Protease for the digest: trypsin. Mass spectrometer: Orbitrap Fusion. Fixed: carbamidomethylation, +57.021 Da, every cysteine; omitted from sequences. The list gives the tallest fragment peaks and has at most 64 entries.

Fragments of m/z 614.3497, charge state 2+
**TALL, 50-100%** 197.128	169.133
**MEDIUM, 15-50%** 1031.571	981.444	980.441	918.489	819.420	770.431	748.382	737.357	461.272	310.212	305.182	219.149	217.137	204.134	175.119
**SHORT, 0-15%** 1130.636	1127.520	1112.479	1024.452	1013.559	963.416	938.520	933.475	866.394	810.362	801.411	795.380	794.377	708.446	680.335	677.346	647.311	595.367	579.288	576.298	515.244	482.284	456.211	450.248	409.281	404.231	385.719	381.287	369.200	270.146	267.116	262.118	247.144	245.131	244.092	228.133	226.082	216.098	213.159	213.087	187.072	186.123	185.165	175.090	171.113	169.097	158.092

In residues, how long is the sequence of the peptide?
Its length is 13 residues.

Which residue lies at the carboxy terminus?
Lysine (K)

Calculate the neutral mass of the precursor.
1226.685 Da = 2 × (m/z − 1.00728).

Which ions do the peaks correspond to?
y3 at 305.182 | y5 at 461.272 | y6 at 576.298 | y7 at 677.346 | y8 at 748.382 | y9 at 819.420 | y10 at 918.489 | y11 at 1031.571 | y12 at 1130.636 | b2 at 197.128 | b3 at 310.212 | b4 at 409.281 | y9-18 at 801.411 | y11-18 at 1013.559 | a2 at 169.133 | a4 at 381.287 | int VA at 171.113 | int VL-28 at 185.165 | int VL at 213.159

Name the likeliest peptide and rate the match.
PVLVAATDGVGTK
Assignment confidence: 0.95

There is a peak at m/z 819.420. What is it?
m/z 819.420 is y9: the last 9 residues (AATDGVGTK), charge 1+.

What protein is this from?
Phosphoribosylformylglycinamidine cyclo-ligase (purM, Q5LRF9, Ruegeria pomeroyi), residues 60 to 72.

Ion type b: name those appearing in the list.
b2, b3 and b4.

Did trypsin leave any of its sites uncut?
Missed cleavages: none.